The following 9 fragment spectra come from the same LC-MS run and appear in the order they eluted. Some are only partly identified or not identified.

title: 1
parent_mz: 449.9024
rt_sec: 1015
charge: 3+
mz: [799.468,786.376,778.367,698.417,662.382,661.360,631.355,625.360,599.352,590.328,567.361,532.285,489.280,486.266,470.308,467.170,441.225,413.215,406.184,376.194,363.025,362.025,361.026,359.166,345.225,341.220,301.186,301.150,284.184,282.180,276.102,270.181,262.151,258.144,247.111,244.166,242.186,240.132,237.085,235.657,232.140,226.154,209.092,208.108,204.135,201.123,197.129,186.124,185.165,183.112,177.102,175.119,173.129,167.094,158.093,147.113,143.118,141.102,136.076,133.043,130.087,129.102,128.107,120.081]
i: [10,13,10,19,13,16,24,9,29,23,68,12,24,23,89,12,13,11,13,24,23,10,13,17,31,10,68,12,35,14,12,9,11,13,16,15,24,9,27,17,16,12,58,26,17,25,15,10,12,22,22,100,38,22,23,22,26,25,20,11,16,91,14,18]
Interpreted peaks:
175.119 y1
470.308 y4
567.361 y5
284.184 y5++
158.093 y1-NH3
136.076 imm. Y
235.657 y4++
301.150 b2
Top candidate: KD[Carbamidomethyl]YDTTPPVVR
Confidence: 0.25
Not ruled out: [Carbamidomethyl]-KDYDTTPPVVR (prob. 0.05)
Precursor neutral mass: 1346.685 Da

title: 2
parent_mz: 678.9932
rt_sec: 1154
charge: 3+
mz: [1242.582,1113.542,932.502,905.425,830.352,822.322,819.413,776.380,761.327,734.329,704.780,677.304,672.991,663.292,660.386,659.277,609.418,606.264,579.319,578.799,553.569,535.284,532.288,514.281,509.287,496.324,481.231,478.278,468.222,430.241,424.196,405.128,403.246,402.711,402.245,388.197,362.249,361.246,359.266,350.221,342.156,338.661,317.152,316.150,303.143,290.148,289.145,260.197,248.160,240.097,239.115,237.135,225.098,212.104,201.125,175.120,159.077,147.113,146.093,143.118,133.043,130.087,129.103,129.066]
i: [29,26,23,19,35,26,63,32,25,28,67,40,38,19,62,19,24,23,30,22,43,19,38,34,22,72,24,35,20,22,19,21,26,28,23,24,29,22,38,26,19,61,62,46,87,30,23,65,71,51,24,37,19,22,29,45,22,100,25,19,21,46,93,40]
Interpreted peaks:
147.113 y1
129.103 y1-H2O
303.143 b5-H2O++
496.324 y4
704.780 b12-H2O++
260.197 y2
338.661 b6-H2O++
240.097 b2-NH3
130.087 y1-NH3
677.304 b6-NH3
359.266 y3
672.991 precursor-H2O+++
237.135 internal HV
830.352 b14-NH3++
776.380 b7-NH3
1242.582 y10
350.221 internal IHV
1113.542 y9
761.327 b13-H2O++
481.231 b9-H2O++
239.115 b2-H2O
388.197 b7-H2O++
606.264 b5-NH3
133.043 imm. C(cam)
468.222 b4-H2O
Top candidate: QQTQHAVEGDC[Carbamidomethyl]D[Carbamidomethyl]IHVLK
Confidence: 0.20
Not ruled out: QQTQHAVEGD[Carbamidomethyl]C[Carbamidomethyl]DIHVLK (prob. 0.20)
Precursor neutral mass: 2033.958 Da

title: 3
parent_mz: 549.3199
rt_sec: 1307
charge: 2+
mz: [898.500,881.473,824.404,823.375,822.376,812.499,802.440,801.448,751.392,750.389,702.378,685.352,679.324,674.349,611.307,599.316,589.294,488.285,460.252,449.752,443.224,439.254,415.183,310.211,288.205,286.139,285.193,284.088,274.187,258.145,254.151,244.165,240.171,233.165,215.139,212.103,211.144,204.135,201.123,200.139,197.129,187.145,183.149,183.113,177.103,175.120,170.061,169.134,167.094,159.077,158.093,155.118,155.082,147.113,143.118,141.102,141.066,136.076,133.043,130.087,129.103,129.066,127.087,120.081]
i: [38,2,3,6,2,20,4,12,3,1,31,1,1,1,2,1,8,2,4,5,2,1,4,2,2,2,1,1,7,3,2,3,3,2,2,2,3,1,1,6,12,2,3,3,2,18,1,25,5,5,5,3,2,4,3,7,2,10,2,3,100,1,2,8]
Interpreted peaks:
898.500 y7
702.378 y5
175.120 y1
801.448 y6
589.294 y4
200.139 b2
158.093 y1-NH3
449.752 y7++
460.252 y3
415.183 internal LED[Carbamidomethyl]
183.113 b2-NH3
443.224 y3-NH3
881.473 y7-NH3
310.211 internal PVL
611.307 internal PVLED[Carbamidomethyl]
288.205 y2
685.352 y5-NH3
439.254 internal PVLE
Top candidate: AKPVLED[Carbamidomethyl]LR
Confidence: 0.75
Precursor neutral mass: 1096.625 Da

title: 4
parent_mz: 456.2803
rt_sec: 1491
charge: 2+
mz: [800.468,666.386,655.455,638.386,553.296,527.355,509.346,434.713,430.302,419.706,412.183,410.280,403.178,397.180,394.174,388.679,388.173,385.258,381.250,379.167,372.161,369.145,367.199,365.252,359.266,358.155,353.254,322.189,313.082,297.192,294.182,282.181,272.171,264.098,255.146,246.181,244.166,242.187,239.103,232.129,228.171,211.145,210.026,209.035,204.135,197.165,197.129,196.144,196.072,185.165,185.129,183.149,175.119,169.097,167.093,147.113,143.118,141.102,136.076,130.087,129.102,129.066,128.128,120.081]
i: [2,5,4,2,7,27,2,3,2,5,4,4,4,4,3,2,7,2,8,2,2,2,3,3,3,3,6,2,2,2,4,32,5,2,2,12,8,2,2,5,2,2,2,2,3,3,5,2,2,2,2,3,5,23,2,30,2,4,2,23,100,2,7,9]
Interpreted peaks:
129.102 y1-H2O
282.181 internal PAI
147.113 y1
527.355 y5
130.087 y1-NH3
246.181 y2
381.250 internal PAIV
553.296 b5
666.386 b6
655.455 y6
359.266 y3
367.199 b3-H2O
638.386 a6
228.171 y2-H2O
239.103 b2-H2O
297.192 internal KPA
430.302 y4
Top candidate: [Formyl]-DLKPAIVK
Confidence: 0.85
Modifications: formylation on the N-terminus | Matched intensity: 60% | Backbone bonds with an ion: 6 of 7 | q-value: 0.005 | Precursor neutral mass: 910.546 Da | Order taken from the database: D1-L2

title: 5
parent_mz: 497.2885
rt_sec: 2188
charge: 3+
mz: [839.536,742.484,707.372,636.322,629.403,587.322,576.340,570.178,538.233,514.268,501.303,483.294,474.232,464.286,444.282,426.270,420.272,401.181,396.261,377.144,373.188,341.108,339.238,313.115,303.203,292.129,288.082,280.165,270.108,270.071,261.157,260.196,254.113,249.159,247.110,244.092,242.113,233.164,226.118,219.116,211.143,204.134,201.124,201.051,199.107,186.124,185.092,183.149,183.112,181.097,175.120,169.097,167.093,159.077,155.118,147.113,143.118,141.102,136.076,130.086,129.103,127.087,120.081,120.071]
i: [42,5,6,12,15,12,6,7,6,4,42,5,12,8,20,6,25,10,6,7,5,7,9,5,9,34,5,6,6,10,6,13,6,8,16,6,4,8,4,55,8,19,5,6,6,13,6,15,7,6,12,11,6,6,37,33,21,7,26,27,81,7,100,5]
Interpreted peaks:
120.081 imm. F
129.103 y1-H2O
219.116 a2
839.536 y7
292.129 internal SGF
147.113 y1
130.086 y1-NH3
420.272 y7++
444.282 y4
247.110 b2
629.403 y5
587.322 b6-CH4SO
183.112 b2-CH4SO
426.270 y4-H2O
396.261 internal PLK[Carbamidomethyl]
538.233 b5
742.484 y6
483.294 internal K[Carbamidomethyl]PTV
Top candidate: M[Oxidation]VSGFIPLK[Carbamidomethyl]PTVK
Confidence: 0.35
Precursor neutral mass: 1488.844 Da

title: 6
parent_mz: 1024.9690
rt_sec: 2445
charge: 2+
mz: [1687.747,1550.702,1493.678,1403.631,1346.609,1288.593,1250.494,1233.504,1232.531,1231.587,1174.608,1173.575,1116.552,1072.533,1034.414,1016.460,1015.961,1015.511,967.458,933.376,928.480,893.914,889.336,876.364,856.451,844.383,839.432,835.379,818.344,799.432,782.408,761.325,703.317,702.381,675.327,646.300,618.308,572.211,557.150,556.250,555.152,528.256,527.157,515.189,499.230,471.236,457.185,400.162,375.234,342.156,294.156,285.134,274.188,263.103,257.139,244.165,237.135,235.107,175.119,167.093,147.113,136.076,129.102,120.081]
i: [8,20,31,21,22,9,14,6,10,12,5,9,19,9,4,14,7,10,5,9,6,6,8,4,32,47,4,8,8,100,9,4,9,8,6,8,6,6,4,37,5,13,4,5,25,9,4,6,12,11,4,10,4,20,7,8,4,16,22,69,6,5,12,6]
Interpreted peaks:
799.432 y7
844.383 y14++
556.250 b4
1493.678 y13
175.119 y1
1346.609 y12
263.103 b2
1116.552 y10
235.107 a2
1016.460 precursor-NH3++
1250.494 b10
528.256 a4
1231.587 y11
375.234 y3
342.156 internal H[Carbamidomethyl]F
1015.511 y9
933.376 b7
703.317 b5
782.408 y7-NH3
1687.747 y14
835.379 y14-H2O++
702.381 y6
818.344 b6
1015.961 precursor-H2O++
928.480 y8
120.081 imm. F
675.327 a5
893.914 y15++
572.211 internal H[Carbamidomethyl]FDD
967.458 y16++
1034.414 b8
294.156 internal VH[Carbamidomethyl]
457.185 internal H[Carbamidomethyl]FD
274.188 y2
Top candidate: DFVH[Carbamidomethyl]FDDTSEPPTETVR
Confidence: 0.35
Not ruled out: DFVHFD[Carbamidomethyl]DTSEPPTETVR (prob. 0.30); DFVHFDD[Carbamidomethyl]TSEPPTETVR (prob. 0.10)
Precursor neutral mass: 2047.923 Da

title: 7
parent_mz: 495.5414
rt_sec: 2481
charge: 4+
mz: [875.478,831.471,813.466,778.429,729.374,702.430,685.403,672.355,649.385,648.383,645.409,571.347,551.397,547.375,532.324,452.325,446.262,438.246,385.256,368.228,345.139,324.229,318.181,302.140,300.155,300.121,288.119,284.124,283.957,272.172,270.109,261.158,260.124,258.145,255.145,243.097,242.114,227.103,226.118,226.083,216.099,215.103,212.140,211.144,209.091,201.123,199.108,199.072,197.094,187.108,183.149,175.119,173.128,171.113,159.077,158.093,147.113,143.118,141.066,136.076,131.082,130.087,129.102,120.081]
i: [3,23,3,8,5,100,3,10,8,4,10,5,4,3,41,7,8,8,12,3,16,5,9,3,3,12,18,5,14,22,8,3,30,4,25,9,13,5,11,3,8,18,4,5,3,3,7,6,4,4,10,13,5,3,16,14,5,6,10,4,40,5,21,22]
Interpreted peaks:
129.102 y1-H2O
226.118 b2-H2O
672.355 y6
446.262 y4
227.103 b2-NH3
130.087 y1-NH3
147.113 y1
571.347 b5
258.145 y2-H2O
Top candidate: KDTIIKPLLVE[Carbamidomethyl]PEGLEK
Confidence: 0.20
Not ruled out: KDTIIKPLLVEPE[Carbamidomethyl]GLEK (prob. 0.10); KDTIIK[Carbamidomethyl]PLLVEPEGLEK (prob. 0.05)
Precursor neutral mass: 1978.136 Da

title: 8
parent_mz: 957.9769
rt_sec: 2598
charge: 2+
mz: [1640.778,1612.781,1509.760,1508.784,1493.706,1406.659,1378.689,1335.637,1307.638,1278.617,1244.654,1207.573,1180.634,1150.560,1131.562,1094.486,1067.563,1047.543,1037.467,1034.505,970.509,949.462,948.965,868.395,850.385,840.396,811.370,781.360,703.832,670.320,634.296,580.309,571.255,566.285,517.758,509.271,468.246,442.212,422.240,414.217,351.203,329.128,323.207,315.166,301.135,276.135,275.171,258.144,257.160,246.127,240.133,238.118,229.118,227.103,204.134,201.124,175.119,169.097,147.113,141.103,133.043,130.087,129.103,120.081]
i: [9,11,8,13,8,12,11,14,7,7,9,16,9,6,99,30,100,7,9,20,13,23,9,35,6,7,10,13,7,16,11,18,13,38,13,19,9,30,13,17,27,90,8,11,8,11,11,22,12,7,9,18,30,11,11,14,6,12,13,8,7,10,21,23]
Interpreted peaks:
868.395 b7
1094.486 b9
120.081 imm. F
949.462 precursor-NH3++
258.144 y2-NH3
129.103 y1-H2O
509.271 y4
580.309 y5
1207.573 b10
1335.637 b11
422.240 y3
147.113 y1
781.360 b6
257.160 y2-H2O
1406.659 b12
275.171 y2
1612.781 a14
634.296 b5
130.087 y1-NH3
948.965 precursor-H2O++
1640.778 b14
468.246 internal PELQ
1493.706 b13
1047.543 y9
840.396 a7
1307.638 a11
703.832 b12++
850.385 b7-H2O
Top candidate: RFGSE[Carbamidomethyl]FSPELQASFQK
Confidence: 0.55
Not ruled out: [Carbamidomethyl]-RFGSEFSPELQASFQK (prob. 0.10)
Precursor neutral mass: 1913.939 Da

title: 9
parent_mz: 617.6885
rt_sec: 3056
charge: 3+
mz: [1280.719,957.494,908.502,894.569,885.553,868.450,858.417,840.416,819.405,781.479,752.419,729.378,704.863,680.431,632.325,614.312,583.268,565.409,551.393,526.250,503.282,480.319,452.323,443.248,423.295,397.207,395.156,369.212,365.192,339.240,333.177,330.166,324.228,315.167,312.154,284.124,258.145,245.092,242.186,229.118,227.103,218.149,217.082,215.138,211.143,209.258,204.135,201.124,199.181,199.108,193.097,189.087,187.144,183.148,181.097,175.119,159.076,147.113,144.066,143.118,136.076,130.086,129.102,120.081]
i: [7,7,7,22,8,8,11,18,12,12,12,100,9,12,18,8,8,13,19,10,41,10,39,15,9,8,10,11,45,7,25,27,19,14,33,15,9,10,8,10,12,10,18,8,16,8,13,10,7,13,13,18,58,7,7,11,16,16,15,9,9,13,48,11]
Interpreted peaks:
729.378 y6
187.144 internal TI-CO
129.102 y1-H2O
365.192 y6++
503.282 y4
452.323 internal IIKP
312.154 b3-H2O
330.166 b3
333.177 y2
894.569 b8
324.228 internal PLL
189.087 a2
840.416 y7-H2O
217.082 b2
632.325 y5
211.143 internal PL
147.113 y1
284.124 internal PEG
443.248 b4
315.167 y2-H2O
130.086 y1-NH3
199.108 internal EP-CO
781.479 b7
227.103 internal EP
858.417 y7
229.118 internal VE
201.124 internal VE-CO
423.295 internal PLLV
614.312 y5-H2O
397.207 internal PEGL
215.138 internal TI
242.186 internal IK
583.268 internal PEGLE[Carbamidomethyl]
183.148 internal PL-CO
1280.719 y11
339.240 internal IKP
957.494 y8
Top candidate: DTIIKPLLVEPEGLE[Carbamidomethyl]K
Confidence: 0.75
Precursor neutral mass: 1850.044 Da

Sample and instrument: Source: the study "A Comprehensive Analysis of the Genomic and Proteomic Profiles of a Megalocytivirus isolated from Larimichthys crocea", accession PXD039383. The sample derives from Megalocytivirus sp. Sample conditions: strain: FD201807; material: supernatant of virus-infected cells; genome: OQ475017. Proteolytic enzyme: trypsin. The peptide ions were fragmented by HCD; the mass spectrometer was Q Exactive HF.